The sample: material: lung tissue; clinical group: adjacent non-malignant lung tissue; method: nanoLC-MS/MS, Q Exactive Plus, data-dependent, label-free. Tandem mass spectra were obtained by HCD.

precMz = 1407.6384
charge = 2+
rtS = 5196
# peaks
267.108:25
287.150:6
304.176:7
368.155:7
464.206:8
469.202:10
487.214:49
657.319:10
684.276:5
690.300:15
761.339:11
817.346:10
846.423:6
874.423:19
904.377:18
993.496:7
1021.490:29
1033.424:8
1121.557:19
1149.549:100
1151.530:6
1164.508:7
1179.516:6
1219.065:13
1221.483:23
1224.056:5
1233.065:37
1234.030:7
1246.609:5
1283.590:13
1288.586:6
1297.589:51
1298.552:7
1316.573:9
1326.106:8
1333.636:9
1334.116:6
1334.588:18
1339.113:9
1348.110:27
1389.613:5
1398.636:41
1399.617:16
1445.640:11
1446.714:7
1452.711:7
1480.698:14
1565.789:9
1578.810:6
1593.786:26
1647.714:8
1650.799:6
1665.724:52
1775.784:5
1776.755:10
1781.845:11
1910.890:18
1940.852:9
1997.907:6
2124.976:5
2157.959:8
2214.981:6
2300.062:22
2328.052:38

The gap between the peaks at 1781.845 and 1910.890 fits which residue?
The match is glutamate (E): gap 129.045, residue mass 129.043.

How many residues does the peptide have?
Residues: 24.

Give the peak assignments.
y4 487.214
y6 657.319
y7 817.346
y8 904.377
y9 1033.424
y11 1221.483
y15 1665.724
y17 1940.852
y19 2124.976
y23^2 1334.116
b2 304.176
b3 464.206
b5 690.300
b6 761.339
b7 874.423
b8 1021.490
b9 1149.549
b10 1246.609
b11 1333.636
b12 1480.698
b13 1593.786
b14 1650.799
b15 1781.845
b16 1910.890
b17 1997.907
b18 2157.959
b19 2214.981
b20 2328.052
b21^2 1233.065
b22^2 1297.589
b23^2 1348.110
y4-18 469.202
y12-18 1316.573
y15-18 1647.714
y16-18 1775.784
y16-17 1776.755
b2-17 287.150
b21-18^2 1224.056
b22-18^2 1288.586
b23-18^2 1339.113
a7 846.423
a8 993.496
a9 1121.557
a12 1452.711
a13 1565.789
a20 2300.062
p-18^2 1398.636
int(HE) 267.108
int(HET) 368.155

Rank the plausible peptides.
1. FRC(cam)PEALFQPSFLGMESC(cam)GIHETT, 0.99

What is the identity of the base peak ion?
The signal at m/z 1149.549 corresponds to b9, namely the first 9 residues (FRCPEALFQ), charge 1+.

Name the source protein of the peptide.
Actin, cytoplasmic 2 (ACTG1, P63261), residues 255 to 278 (not unique: other genes encoding it, 1).

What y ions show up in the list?
y4, y6, y7, y8, y9, y11, y15, y17, y19 and y23.